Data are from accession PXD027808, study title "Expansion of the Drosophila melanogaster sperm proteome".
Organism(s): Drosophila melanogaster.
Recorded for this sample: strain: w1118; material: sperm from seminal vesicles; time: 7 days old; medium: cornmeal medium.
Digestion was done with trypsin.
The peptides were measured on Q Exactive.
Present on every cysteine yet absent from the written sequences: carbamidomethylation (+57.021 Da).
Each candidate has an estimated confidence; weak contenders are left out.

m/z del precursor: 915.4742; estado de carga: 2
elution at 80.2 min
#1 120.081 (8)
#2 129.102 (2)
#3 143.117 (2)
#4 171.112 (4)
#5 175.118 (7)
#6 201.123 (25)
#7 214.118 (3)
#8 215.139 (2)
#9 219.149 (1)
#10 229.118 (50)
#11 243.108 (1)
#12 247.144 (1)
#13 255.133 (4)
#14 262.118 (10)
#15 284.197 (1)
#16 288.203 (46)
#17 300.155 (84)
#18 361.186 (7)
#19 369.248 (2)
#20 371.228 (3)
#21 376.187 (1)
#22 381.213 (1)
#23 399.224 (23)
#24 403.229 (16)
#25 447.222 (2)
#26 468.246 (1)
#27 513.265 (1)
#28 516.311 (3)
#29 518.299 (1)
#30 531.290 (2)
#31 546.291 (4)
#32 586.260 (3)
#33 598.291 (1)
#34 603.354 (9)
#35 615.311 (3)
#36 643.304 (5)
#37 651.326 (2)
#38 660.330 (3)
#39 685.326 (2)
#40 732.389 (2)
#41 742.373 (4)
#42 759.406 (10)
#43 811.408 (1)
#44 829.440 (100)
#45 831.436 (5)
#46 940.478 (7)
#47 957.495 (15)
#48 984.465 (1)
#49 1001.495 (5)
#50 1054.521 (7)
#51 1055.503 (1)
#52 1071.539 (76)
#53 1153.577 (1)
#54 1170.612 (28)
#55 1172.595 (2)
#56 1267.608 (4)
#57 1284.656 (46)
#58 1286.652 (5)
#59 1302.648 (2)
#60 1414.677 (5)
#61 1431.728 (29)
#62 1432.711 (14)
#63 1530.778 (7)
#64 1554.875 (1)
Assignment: DLAVFNVNQPESIDLR [99%]
Modifications: none; Chemical formula: C80H128N22O27; Matched intensity: 92%; Bonds covered: 14 of 15; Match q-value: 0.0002; Precursor neutral mass: 1828.934 Da; Residues the ladder does not order: D1-L2
Assignments:
mz,ion
829.440,y7
300.155,b3
1071.539,y9
229.118,b2
288.203,y2
1284.656,y11
1431.728,y12
1170.612,y10
201.123,a2
399.224,b4
403.229,y3
957.495,y8
759.406,b7
262.118,internal FN
603.354,y5
120.081,imm F
940.478,y8-NH3
361.186,internal VFN
175.118,y1
1530.778,y13
1054.521,y9-NH3
643.304,b6-NH3
1414.677,y12-NH3
1001.495,b9
742.373,b7-NH3
546.291,b5
171.112,internal AV
1267.608,y11-NH3
660.330,b6
371.228,a4
214.118,internal NV
516.311,y4
143.117,internal AV-CO
732.389,y6
984.465,b9-NH3
243.108,internal NQ
247.144,internal VF
1153.577,y10-NH3
518.299,a5
219.149,internal VF-CO
381.213,b4-H2O
284.197,internal LAV